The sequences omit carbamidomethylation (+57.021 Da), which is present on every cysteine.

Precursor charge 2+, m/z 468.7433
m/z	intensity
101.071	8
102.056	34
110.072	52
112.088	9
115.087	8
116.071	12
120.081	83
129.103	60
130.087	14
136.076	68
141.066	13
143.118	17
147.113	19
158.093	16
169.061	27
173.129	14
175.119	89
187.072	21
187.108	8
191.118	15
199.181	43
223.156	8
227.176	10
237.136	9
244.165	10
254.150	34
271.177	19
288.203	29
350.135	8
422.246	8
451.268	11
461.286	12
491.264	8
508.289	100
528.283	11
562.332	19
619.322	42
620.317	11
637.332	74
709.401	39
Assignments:
- y(1), 175.119
- y(2), 288.203
- y(3), 451.268
- y(4), 508.289
- y(5), 637.332
- b(2), 187.072
- y(1)-NH3, 158.093
- y(2)-NH3, 271.177
- y(4)-NH3, 491.264
- y(5)-H2O, 619.322
- b(2)-H2O, 169.061
- a(1), 102.056
- internal EGY, 350.135
- imm. R-NH3, 112.088
- imm. Y, 136.076
Interpretation: EGIEGYIR (99%)
Matched intensity: 51%; Bond coverage: 6 of 7; Protein: Glutamate synthase [NADH] (en(am)-2, V5IN94); Location: 654-661; Precursor neutral mass: 935.472 Da

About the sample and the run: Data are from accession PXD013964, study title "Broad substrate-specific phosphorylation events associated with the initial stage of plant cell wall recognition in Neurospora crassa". Source species: Neurospora crassa. Conditions of this sample: strain: FGSC 2489; genotype: wild type; medium: Vogel's salts, pre-grown on 2% sucrose; treatment: D-galacturonic acid + L-rhamnose; dose: 1 mM each; time: 2 minute. Protein cleavage by trypsin. Source instrument: Q Exactive.